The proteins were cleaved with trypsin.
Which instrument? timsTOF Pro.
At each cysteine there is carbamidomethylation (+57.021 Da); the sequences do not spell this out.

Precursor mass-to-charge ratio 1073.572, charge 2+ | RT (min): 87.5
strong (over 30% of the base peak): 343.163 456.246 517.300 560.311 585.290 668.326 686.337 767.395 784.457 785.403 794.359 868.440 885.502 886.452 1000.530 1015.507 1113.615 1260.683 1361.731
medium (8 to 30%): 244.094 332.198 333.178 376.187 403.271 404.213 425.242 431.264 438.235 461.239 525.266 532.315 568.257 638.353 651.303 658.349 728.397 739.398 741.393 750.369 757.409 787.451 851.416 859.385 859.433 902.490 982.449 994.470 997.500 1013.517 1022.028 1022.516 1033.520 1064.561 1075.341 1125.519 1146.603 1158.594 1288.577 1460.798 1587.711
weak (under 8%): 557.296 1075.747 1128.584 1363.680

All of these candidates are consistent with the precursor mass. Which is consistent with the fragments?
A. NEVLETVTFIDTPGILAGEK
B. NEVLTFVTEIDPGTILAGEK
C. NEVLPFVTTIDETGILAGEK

A, NEVLETVTFIDTPGILAGEK.

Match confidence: confident, 99%
Marked peaks:
244.094,b2+
333.178,y3+
343.163,b3+
376.187,int. FID
404.213,y4+
438.235,b4-H2O+
456.246,b4+
517.300,y5+
557.296,a5+
568.257,b5-NH3+
585.290,b5+
668.326,b6-H2O+
686.337,b6+
757.409,a7+
767.395,b7-H2O+
784.457,y8+
785.403,b7+
868.440,b8-H2O+
885.502,y9+
886.452,b8+
902.490,y17++
1000.530,y10+
1015.507,b9-H2O+
1033.520,b9+
1064.561,precursor-H2O++
1113.615,y11+
1128.584,b10-H2O+
1146.603,b10+
1260.683,y12+
1361.731,y13+
1460.798,y14+